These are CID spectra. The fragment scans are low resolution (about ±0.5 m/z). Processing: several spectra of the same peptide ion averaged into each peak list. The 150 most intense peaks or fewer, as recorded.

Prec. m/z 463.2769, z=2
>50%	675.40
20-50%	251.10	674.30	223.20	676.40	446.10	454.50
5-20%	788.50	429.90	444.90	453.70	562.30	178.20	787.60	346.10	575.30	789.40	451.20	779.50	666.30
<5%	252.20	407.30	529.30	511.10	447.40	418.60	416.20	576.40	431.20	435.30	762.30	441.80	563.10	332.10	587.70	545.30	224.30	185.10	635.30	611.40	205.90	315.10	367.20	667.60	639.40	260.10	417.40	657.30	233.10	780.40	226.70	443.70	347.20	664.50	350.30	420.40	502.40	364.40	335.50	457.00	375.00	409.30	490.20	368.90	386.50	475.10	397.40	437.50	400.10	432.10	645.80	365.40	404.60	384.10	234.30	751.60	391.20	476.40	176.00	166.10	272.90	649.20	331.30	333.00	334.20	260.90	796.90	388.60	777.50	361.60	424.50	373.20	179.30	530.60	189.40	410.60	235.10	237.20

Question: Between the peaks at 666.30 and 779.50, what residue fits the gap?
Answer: The observed gap, 113.20, agrees with the residue mass of leucine or isoleucine (L/I), 113.08.

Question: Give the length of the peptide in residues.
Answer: Residues: 8.

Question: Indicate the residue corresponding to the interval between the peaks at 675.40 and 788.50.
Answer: A residue mass of 113.08, that of leucine or isoleucine (L/I), matches the observed gap of 113.10.

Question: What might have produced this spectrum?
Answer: HILSTNLK (0.99)

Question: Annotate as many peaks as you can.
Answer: 223.20 = a2 | 233.10 = b2-H2O | 251.10 = b2 | 260.10 = y2 | 451.20 = b4 | 454.50 = p-H2O++ | 545.30 = y5-NH3 | 562.30 = y5 | 657.30 = y6-H2O | 666.30 = b6 | 675.40 = y6 | 676.40 = y6 iso1 | 762.30 = b7-NH3 | 779.50 = b7 | 780.40 = b7 iso1 | 788.50 = y7 | 789.40 = y7 iso1

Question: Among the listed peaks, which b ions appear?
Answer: b2, b4, b6 and b7.

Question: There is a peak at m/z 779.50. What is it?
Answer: Identity of m/z 779.50: b7 - the first 7 residues (HILSTNL), charge 1+.

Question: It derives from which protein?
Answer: NuA4 acetyltransferase complex subunit Tra2 (tra2, Q10064), residues 334 to 341.

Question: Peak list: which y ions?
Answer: y2, y5, y6 and y7.